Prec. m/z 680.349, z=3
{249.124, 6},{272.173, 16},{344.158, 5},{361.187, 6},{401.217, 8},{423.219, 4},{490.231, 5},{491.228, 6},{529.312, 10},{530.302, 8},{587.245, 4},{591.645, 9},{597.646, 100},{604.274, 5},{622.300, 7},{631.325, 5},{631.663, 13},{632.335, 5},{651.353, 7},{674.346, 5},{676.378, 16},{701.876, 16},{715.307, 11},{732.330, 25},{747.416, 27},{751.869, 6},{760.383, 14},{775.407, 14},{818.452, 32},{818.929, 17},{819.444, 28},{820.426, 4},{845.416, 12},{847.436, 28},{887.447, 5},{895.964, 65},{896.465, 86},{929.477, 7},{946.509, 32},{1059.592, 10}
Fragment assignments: y2+ (272.173), y3+ (401.217), y4+ (529.312), y5+ (676.378), y6+ (747.416), y7+ (818.452), y8+ (946.509), y9+ (1059.592), y9++ (530.302), y11++ (651.353), y12++ (701.876), y13++ (775.407), y14++ (818.929), y15++ (847.436), y16++ (895.964), y16+++ (597.646), y17+++ (631.325), b2+ (249.124), b5+ (490.231), y8-NH3+ (929.477), y16-NH3++ (887.447), parent-H2O+++ (674.346), int(TNQ) (344.158), int(FTNQ) (491.228), int(PGSFTN) (604.274), y16++ 13C (896.465)
Best match: FTPGSFTNQIQAAFKEPR
Certainty: 0.99
Intensity explained: 79% | Bonds covered: 15 of 17 | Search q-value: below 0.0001 | Precursor neutral mass: 2038.025 Da

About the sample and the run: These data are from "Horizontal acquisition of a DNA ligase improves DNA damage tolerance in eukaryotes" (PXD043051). The sample analysed here came from Adineta vaga. Sample details: material: whole animal soluble protein extract. The proteins had been digested by trypsin. MS instrument: timsTOF Pro.